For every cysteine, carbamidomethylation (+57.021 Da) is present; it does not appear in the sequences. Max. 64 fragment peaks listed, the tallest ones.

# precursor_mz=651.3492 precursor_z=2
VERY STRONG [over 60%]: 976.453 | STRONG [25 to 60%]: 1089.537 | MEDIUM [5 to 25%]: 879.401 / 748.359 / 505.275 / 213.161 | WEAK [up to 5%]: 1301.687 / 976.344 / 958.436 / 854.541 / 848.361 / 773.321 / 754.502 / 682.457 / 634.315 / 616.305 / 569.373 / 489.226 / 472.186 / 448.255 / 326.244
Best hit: LVIPMNEGPFGK, 99%
Modified residues: none
Monoisotopic mass: 1300.6849 Da
Error: -0.8 ppm
Intensity explained: 93%
Bond coverage: 7 of 11
Protein match: exo-alpha-sialidase (Amuc_0625, B2UPI5)
Position in protein: 216-227
Taxon: Akkermansia muciniphila
Interpreted peaks: 448.255 (y4); 505.275 (y5); 634.315 (y6); 748.359 (y7); 879.401 (y8); 976.453 (y9); 1089.537 (y10); 213.161 (b2); 326.244 (b3); 616.305 (y6-H2O); 958.436 (y9-H2O); 1301.687 (parent); 472.186 (internal-PMNE)

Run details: Species of origin: Akkermansia muciniphila ATCC BAA-835. Conditions of this sample: strain: ATCC BAA-835; treatment: monoculture; medium: BHI base medium; material: cell pellet; time: 24 h. Enzyme used for proteolysis: trypsin. The peptides were measured on timsTOF Pro.